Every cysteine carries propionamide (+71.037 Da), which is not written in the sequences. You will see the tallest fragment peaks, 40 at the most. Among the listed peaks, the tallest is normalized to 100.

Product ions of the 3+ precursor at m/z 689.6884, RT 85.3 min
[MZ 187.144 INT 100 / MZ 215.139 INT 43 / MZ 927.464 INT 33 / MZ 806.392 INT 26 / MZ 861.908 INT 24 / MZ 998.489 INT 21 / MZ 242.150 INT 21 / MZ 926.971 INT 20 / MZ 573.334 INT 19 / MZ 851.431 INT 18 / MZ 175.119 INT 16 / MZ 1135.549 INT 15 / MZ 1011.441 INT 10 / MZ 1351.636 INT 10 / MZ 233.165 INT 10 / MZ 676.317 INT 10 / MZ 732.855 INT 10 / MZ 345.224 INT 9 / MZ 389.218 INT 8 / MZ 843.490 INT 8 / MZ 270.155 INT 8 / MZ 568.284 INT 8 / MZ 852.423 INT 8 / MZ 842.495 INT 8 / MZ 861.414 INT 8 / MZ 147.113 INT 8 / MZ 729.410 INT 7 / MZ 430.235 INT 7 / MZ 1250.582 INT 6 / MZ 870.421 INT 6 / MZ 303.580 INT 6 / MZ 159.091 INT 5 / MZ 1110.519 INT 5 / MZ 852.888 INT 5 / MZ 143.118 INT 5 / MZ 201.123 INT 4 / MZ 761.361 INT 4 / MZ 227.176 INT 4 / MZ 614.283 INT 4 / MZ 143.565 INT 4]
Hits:
1) TLLQFLTDHFYDVEAVR: 0.99
Elemental formula: C96H143N23O28; Monoisotopic mass: 2066.0473 Da; Error: -1.9 ppm; Bond coverage: 12 of 16; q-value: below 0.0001; Source protein: Distal membrane-arm assembly complex protein 2 (DMAC2, A6QNS9); Position in protein: 40-56; Taxon: Bos taurus; Residues whose order the peaks leave open: T1-L2, Y11-D12, V13-E14, A15-V16
Fragment ions:
ion	m/z
y1+	175.12
y3+	345.22
y5+	573.33
y7+	851.43
y8+	998.49
y9+	1135.55
y9++	568.28
y10+	1250.58
y11+	1351.64
y11++	676.32
y12++	732.86
y13++	806.39
y14++	870.42
y15++	926.97
b2+	215.14
b14++	861.91
y14-H2O++	861.41
a2+	187.14
LL internal	227.18
LQ internal	242.15
LQF internal	389.22

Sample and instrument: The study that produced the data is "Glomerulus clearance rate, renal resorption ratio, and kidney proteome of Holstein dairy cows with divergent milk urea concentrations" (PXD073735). The sample material stems from Bos taurus. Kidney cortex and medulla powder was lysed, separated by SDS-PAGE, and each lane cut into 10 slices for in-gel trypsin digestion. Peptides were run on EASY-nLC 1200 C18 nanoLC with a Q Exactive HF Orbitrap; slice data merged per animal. Recorded for this sample: strain: German Holstein; material: kidney cortex and medulla; medium: total mixed ration, 15% crude protein. enzyme=trypsin. The data come from Q Exactive HF.